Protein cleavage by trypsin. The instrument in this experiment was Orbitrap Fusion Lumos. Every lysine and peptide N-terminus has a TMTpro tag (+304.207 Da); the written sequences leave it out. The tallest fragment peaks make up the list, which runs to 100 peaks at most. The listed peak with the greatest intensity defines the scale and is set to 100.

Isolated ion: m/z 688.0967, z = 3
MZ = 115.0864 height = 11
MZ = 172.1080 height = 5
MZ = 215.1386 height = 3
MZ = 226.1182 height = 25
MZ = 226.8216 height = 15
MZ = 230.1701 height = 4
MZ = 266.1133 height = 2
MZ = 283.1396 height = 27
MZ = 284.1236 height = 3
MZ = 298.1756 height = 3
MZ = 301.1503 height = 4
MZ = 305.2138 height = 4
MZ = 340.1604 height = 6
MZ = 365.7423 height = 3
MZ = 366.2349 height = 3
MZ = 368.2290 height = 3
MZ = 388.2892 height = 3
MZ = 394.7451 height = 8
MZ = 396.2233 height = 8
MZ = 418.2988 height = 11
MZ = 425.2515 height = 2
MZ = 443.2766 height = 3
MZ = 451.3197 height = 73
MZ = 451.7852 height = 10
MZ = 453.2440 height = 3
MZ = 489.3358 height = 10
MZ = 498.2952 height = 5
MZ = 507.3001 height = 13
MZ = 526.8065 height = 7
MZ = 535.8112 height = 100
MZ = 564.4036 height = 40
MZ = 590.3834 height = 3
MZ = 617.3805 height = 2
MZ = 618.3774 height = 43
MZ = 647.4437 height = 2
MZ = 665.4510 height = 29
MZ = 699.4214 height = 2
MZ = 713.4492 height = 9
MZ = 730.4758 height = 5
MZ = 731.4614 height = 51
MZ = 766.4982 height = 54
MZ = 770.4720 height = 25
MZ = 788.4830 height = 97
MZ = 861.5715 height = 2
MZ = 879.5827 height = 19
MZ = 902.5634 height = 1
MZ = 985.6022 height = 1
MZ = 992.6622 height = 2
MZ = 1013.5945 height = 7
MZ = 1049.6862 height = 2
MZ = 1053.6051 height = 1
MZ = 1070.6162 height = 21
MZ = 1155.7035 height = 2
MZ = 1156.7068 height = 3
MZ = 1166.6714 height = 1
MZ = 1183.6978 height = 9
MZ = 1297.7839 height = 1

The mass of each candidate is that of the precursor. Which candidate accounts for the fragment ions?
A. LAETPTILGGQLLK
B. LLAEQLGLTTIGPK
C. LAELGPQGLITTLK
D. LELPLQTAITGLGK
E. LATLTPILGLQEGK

It is C, LAELGPQGLITTLK. Matched b and y ion counts: 5 for A, 3 for B, 15 for C, 2 for D and 4 for E.

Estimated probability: 0.99
Peaks accounted for:
  215.1386 internal-IT
  226.1182 internal-PQ
  283.1396 internal-GPQ
  305.2138 intact tag
  340.1604 internal-GPQG
  396.2233 internal-LGPQ
  418.2988 b1
  451.3197 y1
  489.3358 b2
  564.4036 y2
  590.3834 a3
  618.3774 b3
  647.4437 y3-H2O
  665.4510 y3
  713.4492 b4-H2O
  731.4614 b4
  766.4982 y4
  770.4720 b5-H2O
  788.4830 b5
  861.5715 y5-H2O
  879.5827 y5
  985.6022 a7
  992.6622 y6
  1013.5945 b7
  1049.6862 y7
  1070.6162 b8
  1155.7035 a9
  1156.7068 a9 13C
  1166.6714 b9-NH3
  1183.6978 b9